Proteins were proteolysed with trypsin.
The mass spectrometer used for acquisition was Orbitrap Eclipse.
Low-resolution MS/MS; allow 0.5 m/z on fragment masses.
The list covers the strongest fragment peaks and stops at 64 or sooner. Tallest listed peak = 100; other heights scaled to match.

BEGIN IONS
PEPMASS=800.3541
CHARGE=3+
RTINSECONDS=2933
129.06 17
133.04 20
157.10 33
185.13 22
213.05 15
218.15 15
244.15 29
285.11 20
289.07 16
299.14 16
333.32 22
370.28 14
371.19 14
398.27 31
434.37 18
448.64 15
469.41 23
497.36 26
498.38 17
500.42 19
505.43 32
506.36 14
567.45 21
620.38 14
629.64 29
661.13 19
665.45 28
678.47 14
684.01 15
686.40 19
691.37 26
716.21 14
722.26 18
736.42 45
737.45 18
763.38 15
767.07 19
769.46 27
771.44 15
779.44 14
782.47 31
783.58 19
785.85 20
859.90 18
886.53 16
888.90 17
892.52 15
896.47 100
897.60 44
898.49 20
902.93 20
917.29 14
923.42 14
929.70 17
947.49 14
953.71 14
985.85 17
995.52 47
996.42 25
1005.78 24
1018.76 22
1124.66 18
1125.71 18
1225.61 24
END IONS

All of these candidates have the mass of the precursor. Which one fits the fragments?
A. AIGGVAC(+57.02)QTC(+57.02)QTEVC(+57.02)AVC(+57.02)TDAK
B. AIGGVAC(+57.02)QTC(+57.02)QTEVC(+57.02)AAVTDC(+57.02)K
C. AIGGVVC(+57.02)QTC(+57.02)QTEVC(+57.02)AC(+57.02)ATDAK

Best fit: C

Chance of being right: 0.99
Marked peaks:
218.15	y2
333.32	y3
434.37	y4
505.43	y5
665.45	y6
736.42	y7
896.47	y8
995.52	y9
1124.66	y10
1225.61	y11
185.13	b2
299.14	b4
398.27	b5
497.36	b6
886.53	b9
157.10	a2
469.41	a6
506.36	y5 iso1
737.45	y7 iso1
897.60	y8 iso1
996.42	y9 iso1